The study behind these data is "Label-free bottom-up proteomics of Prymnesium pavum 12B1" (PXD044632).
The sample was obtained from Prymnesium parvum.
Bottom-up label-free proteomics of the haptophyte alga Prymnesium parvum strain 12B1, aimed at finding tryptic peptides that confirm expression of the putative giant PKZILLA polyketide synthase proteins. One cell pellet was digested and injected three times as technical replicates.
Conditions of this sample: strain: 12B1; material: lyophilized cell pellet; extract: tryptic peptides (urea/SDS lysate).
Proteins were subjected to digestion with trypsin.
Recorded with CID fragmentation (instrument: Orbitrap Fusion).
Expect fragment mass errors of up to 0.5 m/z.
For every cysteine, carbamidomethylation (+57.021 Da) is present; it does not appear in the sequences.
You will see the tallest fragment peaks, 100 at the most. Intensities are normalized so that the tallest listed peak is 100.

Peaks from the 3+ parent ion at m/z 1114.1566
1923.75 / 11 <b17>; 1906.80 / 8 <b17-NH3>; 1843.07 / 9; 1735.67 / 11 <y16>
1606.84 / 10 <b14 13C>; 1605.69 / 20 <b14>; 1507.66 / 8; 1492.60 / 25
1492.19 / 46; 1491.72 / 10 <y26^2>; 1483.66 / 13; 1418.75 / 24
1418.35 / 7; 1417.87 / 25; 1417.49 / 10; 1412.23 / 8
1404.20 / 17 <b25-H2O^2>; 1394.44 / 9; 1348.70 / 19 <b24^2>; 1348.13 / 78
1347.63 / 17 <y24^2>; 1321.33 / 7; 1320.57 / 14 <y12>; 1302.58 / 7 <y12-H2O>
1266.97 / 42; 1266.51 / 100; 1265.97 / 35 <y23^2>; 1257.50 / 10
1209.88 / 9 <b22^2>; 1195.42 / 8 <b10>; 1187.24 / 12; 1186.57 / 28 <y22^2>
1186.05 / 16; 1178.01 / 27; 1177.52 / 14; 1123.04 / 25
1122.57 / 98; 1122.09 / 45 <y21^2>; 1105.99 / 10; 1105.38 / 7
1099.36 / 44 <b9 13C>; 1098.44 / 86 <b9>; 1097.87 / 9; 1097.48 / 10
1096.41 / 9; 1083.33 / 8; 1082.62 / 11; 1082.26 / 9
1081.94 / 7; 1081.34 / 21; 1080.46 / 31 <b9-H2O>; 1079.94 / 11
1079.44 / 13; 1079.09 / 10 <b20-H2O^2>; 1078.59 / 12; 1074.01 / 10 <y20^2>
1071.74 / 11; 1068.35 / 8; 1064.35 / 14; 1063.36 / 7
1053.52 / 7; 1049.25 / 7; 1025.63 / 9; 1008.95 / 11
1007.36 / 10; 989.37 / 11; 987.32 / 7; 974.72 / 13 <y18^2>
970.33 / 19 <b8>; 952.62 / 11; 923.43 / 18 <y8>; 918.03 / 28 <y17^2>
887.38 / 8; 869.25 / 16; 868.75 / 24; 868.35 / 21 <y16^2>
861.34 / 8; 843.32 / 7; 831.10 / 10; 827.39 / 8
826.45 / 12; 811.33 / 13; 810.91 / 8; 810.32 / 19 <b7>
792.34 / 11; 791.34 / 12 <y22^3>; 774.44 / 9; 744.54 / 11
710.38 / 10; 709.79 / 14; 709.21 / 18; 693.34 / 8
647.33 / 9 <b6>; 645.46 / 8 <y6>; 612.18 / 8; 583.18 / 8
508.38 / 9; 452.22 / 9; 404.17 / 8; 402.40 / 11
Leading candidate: GSDVCQYCQPPTIVGCTPPGKDMFENPTGK, probability 0.99
Mods: only the fixed ones
Chemical formula: C141H218N38O48S4
Theoretical neutral mass: 3339.4669 Da
Matched intensity: 35%
Bonds covered: 13 of 29
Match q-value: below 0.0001
Protein: GH16 domain-containing protein (AB1Y20_003071, A0AB34JCJ9)
Protein's organism: Prymnesium parvum
Order not fixed by the main ion series: G1-V4, C5-Q6, P11-T12, G15-T17, P19-D22, M23-F24, E25-K30